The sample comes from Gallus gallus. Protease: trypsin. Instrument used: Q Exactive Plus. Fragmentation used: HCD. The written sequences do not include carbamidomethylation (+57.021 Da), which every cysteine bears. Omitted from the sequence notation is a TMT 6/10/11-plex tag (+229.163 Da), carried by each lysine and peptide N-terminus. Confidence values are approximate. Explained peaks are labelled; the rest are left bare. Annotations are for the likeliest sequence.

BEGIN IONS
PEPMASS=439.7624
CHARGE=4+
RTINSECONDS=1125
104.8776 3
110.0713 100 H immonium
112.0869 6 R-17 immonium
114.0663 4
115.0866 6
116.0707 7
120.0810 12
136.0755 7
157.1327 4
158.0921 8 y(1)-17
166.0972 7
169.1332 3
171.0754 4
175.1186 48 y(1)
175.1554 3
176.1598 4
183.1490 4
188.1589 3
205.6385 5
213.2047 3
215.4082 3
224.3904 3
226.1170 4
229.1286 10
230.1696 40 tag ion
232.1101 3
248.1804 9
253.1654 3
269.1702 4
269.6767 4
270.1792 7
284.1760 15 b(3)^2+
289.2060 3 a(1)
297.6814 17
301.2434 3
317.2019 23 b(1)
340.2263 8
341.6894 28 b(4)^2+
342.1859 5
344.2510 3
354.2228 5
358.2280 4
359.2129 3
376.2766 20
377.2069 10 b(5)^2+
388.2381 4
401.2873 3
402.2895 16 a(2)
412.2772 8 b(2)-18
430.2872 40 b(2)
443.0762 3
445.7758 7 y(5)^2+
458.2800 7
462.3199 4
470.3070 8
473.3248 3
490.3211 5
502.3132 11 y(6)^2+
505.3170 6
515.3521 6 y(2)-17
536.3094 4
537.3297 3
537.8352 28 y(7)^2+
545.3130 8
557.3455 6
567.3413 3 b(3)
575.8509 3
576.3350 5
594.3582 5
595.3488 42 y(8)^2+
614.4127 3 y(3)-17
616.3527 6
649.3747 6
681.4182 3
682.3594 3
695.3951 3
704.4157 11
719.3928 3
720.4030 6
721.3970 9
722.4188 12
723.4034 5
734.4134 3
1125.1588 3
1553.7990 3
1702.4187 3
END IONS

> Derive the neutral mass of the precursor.
Applying (m/z − 1.00728) × 4 yields 1755.020 Da.

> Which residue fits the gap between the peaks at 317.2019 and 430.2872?
The spacing of 113.0853 matches leucine or isoleucine (L/I), whose residue mass is 113.0841.

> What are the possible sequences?
SIHDALCVVKR (0.99)

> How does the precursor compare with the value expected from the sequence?
By calculation the m/z is 439.7631, which means an error of -1.5 ppm.

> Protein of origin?
T-complex protein 1 subunit alpha (TCP1, Q5ZMG9), residues 394 to 404.